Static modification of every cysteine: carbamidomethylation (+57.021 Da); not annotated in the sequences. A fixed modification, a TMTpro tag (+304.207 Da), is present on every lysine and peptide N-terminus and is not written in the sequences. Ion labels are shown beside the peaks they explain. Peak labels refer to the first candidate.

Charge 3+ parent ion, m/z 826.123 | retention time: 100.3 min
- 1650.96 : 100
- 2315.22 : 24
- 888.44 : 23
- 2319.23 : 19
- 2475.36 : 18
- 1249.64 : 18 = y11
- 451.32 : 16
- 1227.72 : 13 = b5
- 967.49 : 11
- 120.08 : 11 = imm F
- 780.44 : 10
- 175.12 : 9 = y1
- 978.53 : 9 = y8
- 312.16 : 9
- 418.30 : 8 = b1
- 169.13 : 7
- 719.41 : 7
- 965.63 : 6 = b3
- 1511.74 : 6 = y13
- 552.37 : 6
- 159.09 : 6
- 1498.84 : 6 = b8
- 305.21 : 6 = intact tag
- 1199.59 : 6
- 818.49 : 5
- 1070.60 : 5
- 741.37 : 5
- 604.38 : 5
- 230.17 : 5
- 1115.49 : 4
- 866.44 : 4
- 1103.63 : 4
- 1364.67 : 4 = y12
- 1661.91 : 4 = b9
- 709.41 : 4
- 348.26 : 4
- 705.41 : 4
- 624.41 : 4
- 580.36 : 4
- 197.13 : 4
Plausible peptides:
1) LKDFN(+0.98)VGDYIEAVLDR 90%
PTMs: deamidation on N5
Chemical formula: C100[13C]14H180N22[15N]4O34
Cleavages seen: 7 of 15
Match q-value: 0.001
Protein's organism: Rattus norvegicus
Observed mass: 2475.347 Da

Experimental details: Organism: Rattus norvegicus. Conditions of this sample: material: hippocampus; time: aged (70 weeks old at start); tmt mix: ethanol gavage and water gavage rats; fraction: 3. Digestion protease: trypsin. The peptides were measured on Q Exactive HF.